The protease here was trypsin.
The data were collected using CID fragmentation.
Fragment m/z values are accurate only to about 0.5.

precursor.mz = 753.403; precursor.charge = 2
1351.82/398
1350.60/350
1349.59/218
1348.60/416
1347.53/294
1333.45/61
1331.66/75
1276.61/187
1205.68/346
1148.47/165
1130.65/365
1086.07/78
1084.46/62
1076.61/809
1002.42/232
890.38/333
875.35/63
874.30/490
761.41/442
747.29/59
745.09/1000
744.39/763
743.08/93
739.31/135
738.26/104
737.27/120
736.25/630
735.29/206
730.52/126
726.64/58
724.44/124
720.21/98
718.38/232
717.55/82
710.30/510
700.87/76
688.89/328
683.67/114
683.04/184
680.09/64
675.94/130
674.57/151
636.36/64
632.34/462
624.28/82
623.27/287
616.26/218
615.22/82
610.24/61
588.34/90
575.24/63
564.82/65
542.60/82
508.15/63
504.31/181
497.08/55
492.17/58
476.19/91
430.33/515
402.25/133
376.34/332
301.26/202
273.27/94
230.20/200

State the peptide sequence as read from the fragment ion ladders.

For precursor m/z 753.403 and charge 2+: neutral mass 1504.791 Da.

Reading from the C-terminal end, the y series starts at water plus a proton (19.018):
y1 376.34: +357.32 = K(+229.16)
y2 504.31: +127.97 = Q
y3 632.34: +128.03 = Q
y4 761.41: +129.07 = E
y5 890.38: +128.97 = E
y6 1076.61: +186.23 = W
y7 1205.68: +129.07 = E
Difference between MH+ and the last y ion: 300.12 = A with the terminal +229.16

The b-ion series, read from the N-terminus, with a start of 1.007 (one proton):
b1 301.26: +300.25 = A with the terminal +229.16
b2 430.33: +129.07 = E
b3 616.26: +185.93 = W
b5 874.30: +258.04 = perhaps E + E
b6 1002.42: +128.12 = Q
b7 1130.65: +128.23 = Q
From the last b ion to the whole peptide (MH+, less water): 357.14 = K(+229.16)

For the matched peptide, [TMT6plex]-AEWEEQQK[TMT6plex], the calculated mass is 1504.793 Da.

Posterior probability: 99%
Ions assigned:
y6 1076.61
precursor-H2O^2 744.39
b2 430.33
b5 874.30
y3 632.34
y4 761.41
b7 1130.65
y7 1205.68
y5 890.38
y1 376.34
b6 1002.42
b3 616.26
b1 301.26
y2 504.31
a2 402.25
a1 273.27
a3 588.34
y3-NH3 615.22
b5 M+1 875.35